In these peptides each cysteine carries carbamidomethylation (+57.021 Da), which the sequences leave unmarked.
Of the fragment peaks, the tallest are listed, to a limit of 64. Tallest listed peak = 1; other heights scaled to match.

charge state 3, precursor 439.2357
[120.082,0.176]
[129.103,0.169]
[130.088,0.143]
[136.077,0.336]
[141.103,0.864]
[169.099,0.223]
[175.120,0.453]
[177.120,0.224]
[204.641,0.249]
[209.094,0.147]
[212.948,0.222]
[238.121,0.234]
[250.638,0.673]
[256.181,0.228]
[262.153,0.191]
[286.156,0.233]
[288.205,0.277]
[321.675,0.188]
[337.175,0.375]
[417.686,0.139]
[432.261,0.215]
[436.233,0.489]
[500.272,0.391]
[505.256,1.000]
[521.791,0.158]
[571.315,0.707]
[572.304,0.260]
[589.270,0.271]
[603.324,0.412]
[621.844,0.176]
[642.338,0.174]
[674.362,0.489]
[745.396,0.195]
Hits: {"RVPM(ox)AAAGNGLSR": "secure, 99%"}
Mods: oxidation on M4
Mass error: +2.0 ppm
Explained intensity: 38%
Bond coverage: 9 of 12
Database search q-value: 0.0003
Observed mass: 1314.685 Da
Residues whose order the peaks leave open: R1-V2, G8-N9, G10-L11
Fragment matches: 175.120 -> y1 | 177.120 -> b3^2 | 250.638 -> b4^2 | 256.181 -> b2 | 262.153 -> y2 | 286.156 -> b5^2 | 321.675 -> b6^2 | 432.261 -> y4 | 500.272 -> b4 | 603.324 -> y6 | 642.338 -> b6 | 674.362 -> y7 | 745.396 -> y8

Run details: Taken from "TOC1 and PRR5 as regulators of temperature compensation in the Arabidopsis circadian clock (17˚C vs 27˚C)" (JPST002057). In terms of species, the sample is from Arabidopsis thaliana. The proteins were cleaved with trypsin. The instrument was Orbitrap Exploris 480, and the fragmentation method was HCD.